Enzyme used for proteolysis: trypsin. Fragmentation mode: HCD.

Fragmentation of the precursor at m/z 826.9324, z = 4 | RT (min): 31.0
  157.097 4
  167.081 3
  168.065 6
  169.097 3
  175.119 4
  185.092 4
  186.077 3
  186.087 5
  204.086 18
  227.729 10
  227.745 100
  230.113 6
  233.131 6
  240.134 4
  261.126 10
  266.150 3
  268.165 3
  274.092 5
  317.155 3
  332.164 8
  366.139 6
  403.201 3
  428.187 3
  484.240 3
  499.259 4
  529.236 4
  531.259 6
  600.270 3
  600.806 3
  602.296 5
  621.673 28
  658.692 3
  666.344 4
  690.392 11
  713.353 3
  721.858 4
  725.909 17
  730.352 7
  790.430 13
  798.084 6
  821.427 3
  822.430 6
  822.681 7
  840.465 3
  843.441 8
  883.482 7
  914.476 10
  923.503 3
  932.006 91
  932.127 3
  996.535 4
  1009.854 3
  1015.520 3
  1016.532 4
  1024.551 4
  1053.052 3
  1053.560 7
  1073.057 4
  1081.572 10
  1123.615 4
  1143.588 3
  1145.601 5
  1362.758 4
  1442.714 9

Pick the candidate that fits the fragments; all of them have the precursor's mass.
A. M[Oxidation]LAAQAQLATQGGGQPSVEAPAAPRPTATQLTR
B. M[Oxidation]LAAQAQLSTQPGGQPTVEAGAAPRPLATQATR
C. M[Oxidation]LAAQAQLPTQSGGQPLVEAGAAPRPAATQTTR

M[Oxidation]LAAQAQLATQGGGQPSVEAPAAPRPTATQLTR, choice A.

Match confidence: 0.99
Peak labels: PS-CO internal at 157.097, PS-H2O internal at 167.081, AP internal at 169.097, y1 at 175.119, PS internal at 185.092, QG internal at 186.087, TQ internal at 230.113, a2 at 233.131, APA internal at 240.134, b2 at 261.126, b3-CH4SO at 268.165, b3 at 332.164, b4 at 403.201, PSVEA internal at 484.240, b5 at 531.259, b6 at 602.296, y18^3+ at 621.673, y13^2+ at 690.392, y14^2+ at 725.909, b7 at 730.352, y7 at 790.430, y25^3+ at 821.427, p-H2O^4+ at 822.430, p-NH3^4+ at 822.681, b8 at 843.441, y17^2+ at 883.482, b9 at 914.476, y18-NH3^2+ at 923.503, y18^2+ at 932.006, b10 at 1015.520, y20^2+ at 1024.551, y21^2+ at 1053.052, y21^2+ isotope at 1053.560, y22-NH3^2+ at 1073.057, y22^2+ at 1081.572, y10-NH3 at 1123.615, b11 at 1143.588, y23^2+ at 1145.601, y13-NH3 at 1362.758, b15 at 1442.714